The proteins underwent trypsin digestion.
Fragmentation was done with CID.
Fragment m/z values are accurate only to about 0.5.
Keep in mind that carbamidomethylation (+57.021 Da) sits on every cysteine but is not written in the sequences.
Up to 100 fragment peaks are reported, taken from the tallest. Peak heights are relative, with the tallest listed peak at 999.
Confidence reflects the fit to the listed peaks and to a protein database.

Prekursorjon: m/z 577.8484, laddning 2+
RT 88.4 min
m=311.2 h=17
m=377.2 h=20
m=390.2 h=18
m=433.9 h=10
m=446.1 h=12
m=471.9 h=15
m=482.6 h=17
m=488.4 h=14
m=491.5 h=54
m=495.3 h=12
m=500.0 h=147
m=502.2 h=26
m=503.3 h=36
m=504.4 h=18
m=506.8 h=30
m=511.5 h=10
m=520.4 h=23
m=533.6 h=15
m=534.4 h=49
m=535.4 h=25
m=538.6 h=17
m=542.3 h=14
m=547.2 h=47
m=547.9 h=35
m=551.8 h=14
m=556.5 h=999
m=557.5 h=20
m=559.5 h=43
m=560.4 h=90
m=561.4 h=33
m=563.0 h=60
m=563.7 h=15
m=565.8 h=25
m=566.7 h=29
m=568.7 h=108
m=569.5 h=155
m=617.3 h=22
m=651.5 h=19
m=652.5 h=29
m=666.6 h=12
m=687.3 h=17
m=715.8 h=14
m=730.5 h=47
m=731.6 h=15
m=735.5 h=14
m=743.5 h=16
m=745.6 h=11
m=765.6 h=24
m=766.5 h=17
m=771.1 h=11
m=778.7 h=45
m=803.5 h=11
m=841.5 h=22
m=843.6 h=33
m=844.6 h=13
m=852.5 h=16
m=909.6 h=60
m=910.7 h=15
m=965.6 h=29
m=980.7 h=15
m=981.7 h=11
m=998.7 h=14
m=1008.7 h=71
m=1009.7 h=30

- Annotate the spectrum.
  503.3 = y5; 500.0 = y9^2; 652.5 = b5; 765.6 = b6; 909.6 = b8; 1008.7 = b9; 568.7 = prec-H2O^2; 910.7 = b8+i; 1009.7 = b9+i

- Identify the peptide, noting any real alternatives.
  [Carbamyl]-IPRIELSGVK (confidence 85%); alternatively something unlisted (confidence 15%)

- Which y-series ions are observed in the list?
  y5 and y9.